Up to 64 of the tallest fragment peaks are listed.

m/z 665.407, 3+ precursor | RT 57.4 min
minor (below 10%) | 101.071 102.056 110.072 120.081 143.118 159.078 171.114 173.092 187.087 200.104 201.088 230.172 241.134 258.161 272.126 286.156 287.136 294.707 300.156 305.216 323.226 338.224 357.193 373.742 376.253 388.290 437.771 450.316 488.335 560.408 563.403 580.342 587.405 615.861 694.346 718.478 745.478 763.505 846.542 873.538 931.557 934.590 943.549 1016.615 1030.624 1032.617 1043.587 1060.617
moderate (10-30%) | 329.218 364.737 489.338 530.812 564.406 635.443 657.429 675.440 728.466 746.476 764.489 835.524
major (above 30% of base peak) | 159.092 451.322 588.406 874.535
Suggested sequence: (tmtpro)-ALVSAQWVAEALK(tmtpro)
Certainty: 99%
Alternative assignments: -
Monoisotopic mass: 1993.1857 Da
Explained intensity: 82%
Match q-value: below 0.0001
From protein: 3-mercaptopyruvate sulfurtransferase (Mpst, Q99J99)
Position in protein: 9-21
Stretches of unproven order: none
Interpreted peaks: y1 = 451.322, y2 = 564.406, y3 = 635.443, y4 = 764.489, y5 = 835.524, y6 = 934.590, b1 = 376.253, b2 = 489.338, b3 = 588.406, b4 = 675.440, b5 = 746.476, b6 = 874.535, b7 = 1060.617, y4-H2O(2+) = 373.742, y8-H2O(2+) = 615.861, b4-H2O = 657.429, b5-H2O = 728.466, b7-NH3 = 1043.587, a3 = 560.408, a5 = 718.478, a6 = 846.542, a7 = 1032.617, internal-VA-CO = 143.118, internal-SA = 159.078, internal-VA = 171.114, internal-AE-CO = 173.092, internal-AQ = 200.104, internal-AE = 201.088, internal-WV-CO = 258.161, internal-AEA = 272.126, internal-WV = 286.156, internal-SAQ = 287.136, internal-VAE = 300.156, internal-WVA = 357.193, Imm-Q = 101.071, Imm-E = 102.056, Imm-W = 159.092, tag ion = 305.216

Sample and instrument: Source organism: Mus musculus. Experimental condition: material: medial prefrontal cortex. Enzymatic digestion was performed using trypsin. The experiment used Orbitrap Fusion Lumos as its mass spectrometer.